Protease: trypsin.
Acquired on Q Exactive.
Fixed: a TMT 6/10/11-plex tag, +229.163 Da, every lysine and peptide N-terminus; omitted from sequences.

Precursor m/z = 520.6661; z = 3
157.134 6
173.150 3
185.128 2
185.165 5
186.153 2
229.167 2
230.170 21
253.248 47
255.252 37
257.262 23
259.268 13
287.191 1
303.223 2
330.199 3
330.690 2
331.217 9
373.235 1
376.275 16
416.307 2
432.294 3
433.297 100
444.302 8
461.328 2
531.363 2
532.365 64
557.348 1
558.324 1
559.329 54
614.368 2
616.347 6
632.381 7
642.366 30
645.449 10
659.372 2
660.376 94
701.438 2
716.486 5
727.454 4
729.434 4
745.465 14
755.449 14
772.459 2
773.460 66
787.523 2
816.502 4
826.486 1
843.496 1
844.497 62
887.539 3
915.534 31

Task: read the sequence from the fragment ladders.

Precursor m/z 520.6661 at 3+ works out to 1558.976 Da neutral mass.

The y ions, taken from the C-terminus, build up from water plus a proton (19.018):
y1 376.275: +357.257 = K(+229.16)
y2 433.297: +57.022 = G
y3 532.365: +99.068 = V
y4 645.449: +113.084 = L/I
y5 716.486: +71.037 = A
y6 787.523: +71.037 = A
From: last y ion; to: whole peptide (MH+); difference: 772.46 = an unresolved gap

b series, read from the N-terminus, beginning at a proton (1.007):
b1 331.217: +330.210 = T with the terminal +229.16
b2 444.302: +113.085 = L/I
b3 559.329: +115.027 = D
b4 660.376: +101.047 = T
b5 773.460: +113.084 = L/I
b6 844.497: +71.037 = A
b7 915.534: +71.037 = A

Record: peptide TLDTLAAIVGK, matched; mass 1558.970 Da, calculated. The mass differences alone cannot distinguish L from I.

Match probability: 99%
Identified fragments: 376.275 [y1], 433.297 [y2], 532.365 [y3], 645.449 [y4], 716.486 [y5], 787.523 [y6], 331.217 [b1], 444.302 [b2], 559.329 [b3], 660.376 [b4], 773.460 [b5], 844.497 [b6], 915.534 [b7], 642.366 [b4-H2O], 755.449 [b5-H2O], 826.486 [b6-H2O], 303.223 [a1], 416.307 [a2], 632.381 [a4], 745.465 [a5], 816.502 [a6], 887.539 [a7], 157.134 [internal-LA-CO], 185.128 [internal-LA], 230.170 [tag ion]